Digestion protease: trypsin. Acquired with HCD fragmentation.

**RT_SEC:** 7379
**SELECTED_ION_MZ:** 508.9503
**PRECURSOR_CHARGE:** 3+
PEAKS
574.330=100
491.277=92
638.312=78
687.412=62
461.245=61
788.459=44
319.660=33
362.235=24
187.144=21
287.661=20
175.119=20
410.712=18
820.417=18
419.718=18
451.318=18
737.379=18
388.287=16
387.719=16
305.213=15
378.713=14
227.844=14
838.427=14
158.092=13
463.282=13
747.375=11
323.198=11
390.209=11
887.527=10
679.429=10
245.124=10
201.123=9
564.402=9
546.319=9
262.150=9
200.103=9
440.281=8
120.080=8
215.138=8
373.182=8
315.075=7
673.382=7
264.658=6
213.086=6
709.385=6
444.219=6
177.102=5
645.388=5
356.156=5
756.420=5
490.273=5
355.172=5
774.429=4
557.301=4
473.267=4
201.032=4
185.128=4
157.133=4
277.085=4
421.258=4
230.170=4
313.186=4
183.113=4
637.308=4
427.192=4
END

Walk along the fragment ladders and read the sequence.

For precursor m/z 508.9503 and charge 3+: neutral mass 1523.829 Da.

Start at 19.018 (water plus a proton) and follow the y series from the C-terminus:
y1 175.119: +156.101 = R
y2 262.150: +87.031 = S
y3 390.209: +128.059 = Q
y4 461.245: +71.036 = A
y5 574.330: +113.085 = L/I
y6 687.412: +113.082 = L/I
y7 788.459: +101.047 = T
y8 887.527: +99.068 = V
Step from the final y ion to the whole peptide (MH+): 637.31 = a mass that would fit M(+15.99) + W, after taking off the terminal +304.21

b ladder (N-terminus first), start = proton (1.007):
b1 362.235: +361.228 = G with the terminal +304.21
b2 491.277: +129.042 = E
b3 638.312: +147.035 = M(+15.99)
b4 737.379: +99.067 = V
b5 838.427: +101.048 = T

The match is the peptide (+304.21)-GEM(+15.99)VTILAQSR. Its calculated mass is 1523.830 Da. Note that the steps do not separate L from I.

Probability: 99%
Ion assignments:
| m/z | ion |
|---|---|
| 157.133 | int. LA-CO |
| 158.092 | y1-NH3 |
| 175.119 | y1 |
| 183.113 | int. VT-H2O |
| 185.128 | int. LA |
| 187.144 | int. TI-CO |
| 200.103 | int. AQ |
| 201.123 | int. VT |
| 215.138 | int. TI |
| 245.124 | y2-NH3 |
| 262.150 | y2 |
| 277.085 | int. EM(+15.99) |
| 305.213 | cleaved tag |
| 313.186 | int. LAQ |
| 362.235 | b1 |
| 373.182 | y3-NH3 |
| 390.209 | y3 |
| 444.219 | y4-NH3 |
| 461.245 | y4 |
| 463.282 | a2 |
| 473.267 | b2-H2O |
| 491.277 | b2 |
| 557.301 | y5-NH3 |
| 574.330 | y5 |
| 638.312 | b3 |
| 673.382 | b4-CH4SO |
| 687.412 | y6 |
| 709.385 | a4 |
| 737.379 | b4 |
| 774.429 | b5-CH4SO |
| 788.459 | y7 |
| 820.417 | b5-H2O |
| 838.427 | b5 |
| 887.527 | y8 |